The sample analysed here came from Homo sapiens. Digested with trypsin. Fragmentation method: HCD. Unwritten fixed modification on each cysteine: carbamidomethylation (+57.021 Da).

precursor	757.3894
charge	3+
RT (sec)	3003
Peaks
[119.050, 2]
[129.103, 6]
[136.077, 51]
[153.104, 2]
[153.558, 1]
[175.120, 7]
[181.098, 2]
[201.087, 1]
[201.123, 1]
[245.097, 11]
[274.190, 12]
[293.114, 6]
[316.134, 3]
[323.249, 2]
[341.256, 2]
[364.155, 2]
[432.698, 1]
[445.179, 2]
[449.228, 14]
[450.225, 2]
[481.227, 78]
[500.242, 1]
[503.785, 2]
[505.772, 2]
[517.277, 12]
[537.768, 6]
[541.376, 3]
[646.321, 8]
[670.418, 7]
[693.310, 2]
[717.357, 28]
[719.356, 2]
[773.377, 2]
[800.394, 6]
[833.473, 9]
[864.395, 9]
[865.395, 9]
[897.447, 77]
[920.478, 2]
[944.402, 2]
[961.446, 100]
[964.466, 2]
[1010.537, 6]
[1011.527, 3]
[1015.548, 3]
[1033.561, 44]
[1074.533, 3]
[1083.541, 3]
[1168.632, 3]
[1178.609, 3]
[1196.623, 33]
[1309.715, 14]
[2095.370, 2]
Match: KVISLEYEAYLPM[Oxidation]AENEVR (prob. 99%)
Elemental formula: C101H160N24O33S; Theoretical neutral mass: 2269.1300 Da; Residues the ladder does not order: K1-I3, S4-L5, E8-A9, N16-E17
Annotated peaks: [(175.120, "y1"), (274.190, "y2"), (517.277, "y4"), (646.321, "y5"), (717.357, "y6"), (864.395, "y7"), (432.698, "y7^2+"), (961.446, "y8"), (481.227, "y8^2+"), (1074.533, "y9"), (537.768, "y9^2+"), (865.395, "y14^2+"), (341.256, "b3"), (541.376, "b5"), (670.418, "b6"), (833.473, "b7"), (1033.561, "b9"), (1196.623, "b10"), (1309.715, "b11"), (500.242, "y4-NH3"), (800.394, "y7-CH4SO"), (897.447, "y8-CH4SO"), (449.228, "y8-CH4SO^2+"), (1010.537, "y9-CH4SO"), (505.772, "y9-CH4SO^2+"), (323.249, "b3-H2O"), (1015.548, "b9-H2O"), (1178.609, "b10-H2O"), (1168.632, "a10"), (201.087, "EA internal"), (201.123, "IS internal"), (245.097, "PM[Oxidation] internal"), (293.114, "EY internal"), (316.134, "PM[Oxidation]A internal"), (364.155, "YEA internal"), (445.179, "PM[Oxidation]AE internal"), (136.077, "imm Y")]